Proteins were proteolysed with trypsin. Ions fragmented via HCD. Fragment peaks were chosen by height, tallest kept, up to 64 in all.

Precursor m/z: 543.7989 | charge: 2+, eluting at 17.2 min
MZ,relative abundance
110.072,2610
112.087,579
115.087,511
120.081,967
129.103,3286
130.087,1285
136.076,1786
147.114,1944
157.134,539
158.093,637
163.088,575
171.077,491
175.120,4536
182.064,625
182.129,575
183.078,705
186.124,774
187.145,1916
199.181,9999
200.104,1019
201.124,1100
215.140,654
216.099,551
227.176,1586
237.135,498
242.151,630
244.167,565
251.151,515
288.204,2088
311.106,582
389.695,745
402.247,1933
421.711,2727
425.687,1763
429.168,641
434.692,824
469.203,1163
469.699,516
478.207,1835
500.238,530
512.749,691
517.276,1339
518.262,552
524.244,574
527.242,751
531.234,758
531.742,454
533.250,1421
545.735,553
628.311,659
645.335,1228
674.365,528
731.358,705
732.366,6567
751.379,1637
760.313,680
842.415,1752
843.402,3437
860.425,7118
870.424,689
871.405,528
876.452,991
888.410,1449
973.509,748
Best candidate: LIQSQDNIR
Estimated confidence: 99%
Formula: C45H79N15O16
Calculated mass: 1085.5829 Da
Share of listed intensity explained: 52%
Bond coverage: 8 of 8
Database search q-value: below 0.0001
Measured neutral mass: 1085.583 Da
Annotated peaks: a2 at 199.181; y7 at 860.425; y6 at 732.366; y1 at 175.120; y7-17 at 843.402; y7-18(2+) at 421.711; y2 at 288.204; y3 at 402.247; y7-18 at 842.415; b2 at 227.176; y4 at 517.276; y5 at 645.335; y8 at 973.509; y5-17 at 628.311; y1-17 at 158.093; int. IQ at 242.151; immonium R-17 at 112.087; int. QS at 216.099